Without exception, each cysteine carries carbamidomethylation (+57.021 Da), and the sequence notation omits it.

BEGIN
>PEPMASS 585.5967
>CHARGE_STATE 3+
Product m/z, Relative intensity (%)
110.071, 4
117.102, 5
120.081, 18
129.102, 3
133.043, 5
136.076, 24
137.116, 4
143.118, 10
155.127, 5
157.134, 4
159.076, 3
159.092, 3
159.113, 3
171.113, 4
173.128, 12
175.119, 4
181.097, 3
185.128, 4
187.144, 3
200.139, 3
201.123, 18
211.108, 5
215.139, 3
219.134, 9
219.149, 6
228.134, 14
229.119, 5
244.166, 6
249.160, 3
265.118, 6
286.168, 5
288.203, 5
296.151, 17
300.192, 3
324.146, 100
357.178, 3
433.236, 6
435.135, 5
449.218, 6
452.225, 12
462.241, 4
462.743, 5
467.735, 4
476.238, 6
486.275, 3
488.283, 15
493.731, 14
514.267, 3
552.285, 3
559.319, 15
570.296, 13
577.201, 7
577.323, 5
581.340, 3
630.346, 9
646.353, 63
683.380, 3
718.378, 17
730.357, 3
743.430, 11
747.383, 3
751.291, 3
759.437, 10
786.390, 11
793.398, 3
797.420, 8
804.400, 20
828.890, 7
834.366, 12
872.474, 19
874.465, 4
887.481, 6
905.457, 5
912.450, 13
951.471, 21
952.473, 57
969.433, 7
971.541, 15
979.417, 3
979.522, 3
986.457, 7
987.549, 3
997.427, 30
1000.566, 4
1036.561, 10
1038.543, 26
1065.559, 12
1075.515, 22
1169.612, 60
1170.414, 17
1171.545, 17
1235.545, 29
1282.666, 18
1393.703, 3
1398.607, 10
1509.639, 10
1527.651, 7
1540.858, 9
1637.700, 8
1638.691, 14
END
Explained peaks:
y1: 155.127
y2: 286.168
y3: 433.236
y4: 570.296
y5: 683.380
y6: 797.420
y7: 912.450
y8: 1075.515
y9: 1235.545
y10: 1398.607
y11: 1527.651
b2: 228.134
b3: 357.178
y1-H2O: 137.116
y4-H2O: 552.285
y11-H2O: 1509.639
y12-H2O: 1637.700
y12-NH3: 1638.691
b2-NH3: 211.108
a2: 200.139
immonium H: 110.071
immonium F: 120.081
immonium C(cam): 133.043
immonium Y: 136.076
Candidates:
- VQEYCYDNIHFMK(+8) | very high, 99%
Formula: C72[13C]6H111N17[15N]2O23S2
Mass error: -0.1 ppm
Explained intensity: 21%
Bond coverage: 11 of 12
Protein: eIF5-mimic protein 1 (BZW2, Q9Y6E2)
Species: Homo sapiens

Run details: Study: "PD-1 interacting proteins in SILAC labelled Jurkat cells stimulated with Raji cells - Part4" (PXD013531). Species: Homo sapiens. Sample details: strain: Jurkat T cells with heavy-labelled Raji B cells; material: PD-1-OST affinity-purified complexes from cell lysate; extract: Strep-Tactin affinity purification. Digestion of the proteins employed trypsin. The data come from Orbitrap Fusion Lumos. Note that fragments of known charge are reported as if singly charged.